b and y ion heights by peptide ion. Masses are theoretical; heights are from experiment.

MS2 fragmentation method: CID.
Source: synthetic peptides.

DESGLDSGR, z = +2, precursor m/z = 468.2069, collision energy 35
175.119 2 y1
232.140 6 y2
245.077 47 b2
274.145 1 y5(2+)
302.656 1 y6(2+)
319.172 4 y3
332.109 15 b3
346.172 6 y7(2+)
389.130 9 b4
410.693 2 y8(2+)
434.199 81 y4
502.214 38 b5
547.283 16 y5
604.305 30 y6
617.241 2 b6
691.337 100 y7
704.273 6 b7
761.295 2 b8
820.380 1 y8

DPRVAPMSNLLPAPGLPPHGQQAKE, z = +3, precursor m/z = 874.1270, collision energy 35
270.150 1 b5(2+)
276.155 4 y2
302.158 3 y5(2+)
347.193 3 y3
369.188 5 b3
384.197 5 b7(2+)
399.199 14 y7(2+)
468.257 3 b4
475.251 24 y4
496.251 39 y9(2+)
539.294 9 b5
541.277 28 b10(2+)
581.304 11 y11(2+)
597.819 6 b11(2+)
603.310 6 y5
629.831 48 y12(2+)
636.346 12 b6
646.345 16 b12(2+)
660.331 13 y6
665.349 5 y13(2+)
681.864 12 b13(2+)
713.875 100 y14(2+)
758.901 20 b15(2+)
767.387 16 b7
770.418 14 y15(2+)
797.390 12 y7
815.443 31 b16(2+)
883.981 5 y17(2+)
894.443 10 y8
912.495 5 b18(2+)
927.497 6 y18(2+)
968.462 5 b9
991.496 33 y9
1009.536 5 b20(2+)
1041.544 8 y20(2+)
1073.565 16 b21(2+)
1081.546 25 b10
1104.580 5 y10
1126.596 8 y22(2+)
1161.601 9 y11
1173.113 2 b23(2+)
1194.630 27 b11
1204.647 1 y23(2+)
1258.654 29 y12
1291.683 8 b12
1329.691 7 y13
1362.720 9 b13
1426.744 35 y14
1516.794 5 b15
1539.828 1 y15
1629.878 1 b16
1961.043 1 b19

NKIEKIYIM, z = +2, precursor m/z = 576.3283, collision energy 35
243.140 30 b4(2+)
243.145 30 b2
263.142 22 y2
307.187 1 b5(2+)
334.196 3 y5(2+)
356.229 33 b3
426.206 21 y3
445.261 35 b7(2+)
455.259 5 y7(2+)
485.272 50 b4
501.803 100 b8(2+)
519.307 33 y8(2+)
539.290 10 y4
613.367 5 b5
667.385 21 y5
726.451 32 b6
796.427 66 y6
889.514 46 b7
909.511 95 y7
1002.598 34 b8
1037.606 1 y8

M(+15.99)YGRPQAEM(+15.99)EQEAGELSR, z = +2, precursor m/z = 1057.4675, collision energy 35
368.127 3 b3
375.235 27 y3
504.278 5 y4
524.229 35 b4
561.299 9 y5
583.261 2 y10(2+)
621.281 2 b5
632.336 100 y6
647.783 5 y11(2+)
683.301 4 y12(2+)
741.803 1 b12(2+)
747.330 1 y13(2+)
749.340 15 b6
761.379 12 y7
777.322 1 b13(2+)
795.857 43 y14(2+)
820.377 5 b7
870.354 23 b15(2+)
873.907 24 y15(2+)
889.437 95 y8
902.418 25 y16(2+)
926.896 11 b16(2+)
949.420 84 b8
1018.480 52 y9
1096.455 5 b9
1165.515 74 y10
1225.498 82 b10
1294.558 10 y11
1365.595 26 y12
1482.599 53 b12
1553.636 7 b13
1590.706 85 y14
1610.657 1 b14
1739.700 43 b15
1852.784 3 b16
1939.816 10 b17

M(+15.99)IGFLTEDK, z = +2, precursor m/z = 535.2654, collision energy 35
261.127 20 b2
262.140 10 y2
303.161 1 y5(2+)
318.148 8 b3
391.182 4 y3
405.206 1 y7(2+)
461.748 1 y8(2+)
465.217 8 b4
492.230 22 y4
578.301 6 b5
605.314 19 y5
679.348 2 b6
752.383 15 y6
809.404 100 y7
922.488 4 y8
923.418 4 b8

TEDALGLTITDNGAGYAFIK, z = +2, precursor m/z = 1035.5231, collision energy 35
346.124 1 b3
407.265 5 y3
417.162 2 b4
478.302 12 y4
530.246 8 b5
587.267 5 b6
641.366 5 y5
685.851 1 y13(2+)
698.387 20 y6
700.351 16 b7
742.393 2 y14(2+)
769.424 10 y7
770.904 1 y15(2+)
801.399 15 b8
826.446 13 y8
827.446 17 y16(2+)
862.965 5 y17(2+)
914.483 14 b9
940.489 35 y9
984.999 1 y19(2+)
1015.531 10 b10
1055.516 25 y10
1130.558 18 b11
1156.563 100 y11
1244.600 4 b12
1269.647 33 y12
1301.622 5 b13
1370.695 87 y13
1372.659 9 b14
1429.681 4 b15
1483.779 14 y14
1540.801 48 y15
1592.744 9 b16
1653.885 3 y16
1663.781 8 b17
1724.922 1 y17
1810.849 5 b18
1923.933 8 b19

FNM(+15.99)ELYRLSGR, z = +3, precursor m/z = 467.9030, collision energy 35
160.090 1 y3(2+)
175.119 1 y1
232.140 1 y2
262.119 12 b2
294.682 9 y5(2+)
319.172 4 y3
376.214 21 y6(2+)
409.154 7 b3
432.756 23 y7(2+)
485.726 1 b7(2+)
497.277 21 y8(2+)
542.268 1 b8(2+)
570.795 100 y9(2+)
585.784 1 b9(2+)
588.358 1 y5
614.295 1 b10(2+)
627.817 61 y10(2+)
651.281 1 b5
751.421 1 y6
814.344 1 b6
864.505 1 y7
970.445 1 b7

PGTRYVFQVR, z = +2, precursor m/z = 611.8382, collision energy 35
175.119 20 y1
256.129 6 b3
274.187 10 y2
288.150 3 b5(2+)
324.695 1 y5(2+)
337.685 4 b6(2+)
402.246 14 y3
406.227 21 y6(2+)
411.219 11 b7(2+)
412.230 34 b4
475.248 50 b8(2+)
484.277 20 y7(2+)
524.782 18 b9(2+)
534.801 40 y8(2+)
549.314 49 y4
563.312 40 y9(2+)
575.294 34 b5
648.383 39 y5
674.362 37 b6
811.446 100 y6
821.430 44 b7
949.489 71 b8
967.547 2 y7
1048.557 96 b9
1068.595 2 y8
1125.616 2 y9

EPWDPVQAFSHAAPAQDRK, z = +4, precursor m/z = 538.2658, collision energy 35
152.111 1 y2(2+)
206.450 1 y5(3+)
227.103 2 b2
286.159 4 y8(3+)
303.214 16 y2
309.172 2 y5(2+)
331.846 5 y9(3+)
357.698 14 y6(2+)
393.217 5 y7(2+)
409.879 20 y11(3+)
413.182 3 b3
418.241 5 y3
428.735 11 y8(2+)
433.558 26 y12(3+)
476.244 56 y13(3+)
497.265 11 y9(2+)
509.267 14 y14(3+)
528.209 9 b4
546.299 4 y4
614.315 17 y11(2+)
617.337 9 y5
625.262 8 b5
649.834 23 y12(2+)
674.338 10 y18(3+)
683.315 14 b12(2+)
714.389 100 y6
718.833 7 b13(2+)
724.330 6 b6
763.397 10 y14(2+)
767.360 3 b14(2+)
785.426 8 y7
802.878 1 b15(2+)
811.924 19 y15(2+)
852.389 1 b7
856.464 6 y8
869.437 1 y16(2+)
923.426 1 b8
962.477 1 y17(2+)
993.522 1 y9
1002.472 1 b18(2+)
1011.003 1 y18(2+)
1080.554 1 y10
1157.526 1 b10
1227.623 1 y11

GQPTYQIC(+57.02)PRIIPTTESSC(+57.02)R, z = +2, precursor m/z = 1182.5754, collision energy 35
335.150 1 y2
422.182 3 y3
509.214 48 y4
547.251 4 b5
582.290 1 y10(2+)
601.293 2 b10(2+)
638.256 7 y5
660.340 5 y11(2+)
675.310 3 b6
708.867 6 y12(2+)
714.377 1 b12(2+)
739.304 9 y6
788.394 13 b7
788.882 13 y13(2+)
813.427 1 b14(2+)
840.352 6 y7
845.424 10 y14(2+)
928.472 1 b16(2+)
937.404 100 y8
948.424 7 b8
990.985 17 y16(2+)
1015.504 3 b18(2+)
1041.509 3 y17(2+)
1045.477 1 b9
1050.488 34 y9
1095.520 2 b19(2+)
1154.065 6 y19(2+)
1163.573 28 y10
1201.578 10 b10
1314.662 11 b11
1319.674 1 y11
1416.726 9 y12
1427.746 45 b12
1524.799 2 b13
1576.757 2 y13
1625.847 4 b14
1689.841 1 y14
1726.895 2 b15
1817.900 1 y15
1855.937 36 b16
1942.969 2 b17
1980.963 1 y16

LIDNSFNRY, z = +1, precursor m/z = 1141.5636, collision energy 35
338.182 1 y2
342.202 1 b3
452.225 1 y3
456.245 1 b4
543.277 1 b5
599.294 2 y4
686.326 3 y5
690.346 1 b6
800.369 100 y6
804.389 1 b7
915.396 4 y7
960.490 10 b8
1028.480 1 y8

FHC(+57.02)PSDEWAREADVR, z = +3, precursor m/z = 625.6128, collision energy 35
175.119 1 y1
195.111 1 y3(2+)
223.086 1 b3(2+)
274.187 27 y2
285.135 14 b2
295.151 1 y5(2+)
315.129 1 b5(2+)
373.201 8 y6(2+)
389.214 1 y3
437.163 1 b7(2+)
445.165 10 b3
460.251 1 y4
501.759 2 y8(2+)
530.203 1 b8(2+)
542.218 1 b4
566.281 8 y9(2+)
589.294 2 y5
629.250 1 b5
643.772 1 b10(2+)
667.310 1 y11(2+)
708.294 1 b11(2+)
715.837 15 y12(2+)
744.277 3 b6
745.395 1 y6
795.852 58 y13(2+)
801.326 100 b13(2+)
816.432 1 y7
864.381 1 y14(2+)
873.320 4 b7
1002.512 1 y8
1059.399 1 b8
1130.436 1 b9
1131.554 1 y9